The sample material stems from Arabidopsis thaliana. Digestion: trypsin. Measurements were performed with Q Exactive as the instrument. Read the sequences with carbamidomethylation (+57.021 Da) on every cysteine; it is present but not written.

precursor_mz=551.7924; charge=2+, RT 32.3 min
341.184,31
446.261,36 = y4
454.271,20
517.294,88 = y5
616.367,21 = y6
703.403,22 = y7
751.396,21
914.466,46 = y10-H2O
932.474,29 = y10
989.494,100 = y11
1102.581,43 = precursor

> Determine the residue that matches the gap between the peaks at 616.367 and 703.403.
A residue mass of 87.032, that of serine (S), matches the observed gap of 87.036.

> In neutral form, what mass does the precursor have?
In daltons, 1101.570, from (m/z − 1.00728) × 2.

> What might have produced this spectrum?
* IGGGDSVAAVEK - very high, 99%

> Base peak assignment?
m/z 989.494 is identified as y11, representing the last 11 residues (GGGDSVAAVEK), charge 1+.

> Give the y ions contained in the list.
y4, y5, y6, y7, y10 and y11.

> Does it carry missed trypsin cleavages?
None.